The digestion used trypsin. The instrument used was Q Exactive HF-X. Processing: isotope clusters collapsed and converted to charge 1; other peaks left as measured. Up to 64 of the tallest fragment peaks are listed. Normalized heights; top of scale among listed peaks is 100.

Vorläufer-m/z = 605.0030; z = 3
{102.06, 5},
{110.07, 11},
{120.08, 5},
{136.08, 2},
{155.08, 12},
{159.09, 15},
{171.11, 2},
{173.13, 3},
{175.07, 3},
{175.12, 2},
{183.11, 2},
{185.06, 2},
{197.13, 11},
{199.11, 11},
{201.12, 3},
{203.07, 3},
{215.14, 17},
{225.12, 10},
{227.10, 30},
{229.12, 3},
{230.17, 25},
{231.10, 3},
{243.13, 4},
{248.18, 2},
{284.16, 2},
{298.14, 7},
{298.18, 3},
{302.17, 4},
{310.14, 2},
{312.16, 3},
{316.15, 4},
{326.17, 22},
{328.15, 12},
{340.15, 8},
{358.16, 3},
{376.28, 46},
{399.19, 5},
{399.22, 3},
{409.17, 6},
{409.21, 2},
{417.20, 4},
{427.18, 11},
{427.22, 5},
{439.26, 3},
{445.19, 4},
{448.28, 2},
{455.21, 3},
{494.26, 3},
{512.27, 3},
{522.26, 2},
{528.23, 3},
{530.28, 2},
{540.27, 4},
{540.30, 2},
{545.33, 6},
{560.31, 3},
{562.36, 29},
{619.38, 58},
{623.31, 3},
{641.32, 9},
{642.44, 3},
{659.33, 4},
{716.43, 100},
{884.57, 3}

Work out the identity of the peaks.
376.28,y1
562.36,y2
619.38,y3
716.43,y4
243.13,b2
358.16,b3
445.19,b4
659.33,b6
545.33,y2-NH3
225.12,b2-H2O
340.15,b3-H2O
427.18,b4-H2O
540.27,b5-H2O
641.32,b6-H2O
102.06,a1
215.14,a2
417.20,a4
155.08,PG internal
171.11,TP-CO internal
173.13,SI-CO internal
175.07,DS-CO internal
183.11,SI-H2O internal
185.06,DS-H2O internal
199.11,TP internal
201.12,SI internal
203.07,DS internal
227.10,PE internal
229.12,LD internal
284.16,SIT-H2O internal
298.14,LDS-H2O internal
302.17,SIT internal
310.14,TPE-H2O internal
316.15,LDS internal
326.17,PEV internal
328.15,TPE internal
399.22,SITP internal
427.22,TPEV internal
439.26,PEVL internal
159.09,imm W
230.17,whole tag

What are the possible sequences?
ELDSITPEVLPGWK[TMT6plex]
Confidence: secure, 99%

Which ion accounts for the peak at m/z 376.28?
m/z 376.28 = y1; the last residue (K), charge 1+.

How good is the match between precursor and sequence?
The m/z calculates to 605.0030, so the error is 0.0 ppm.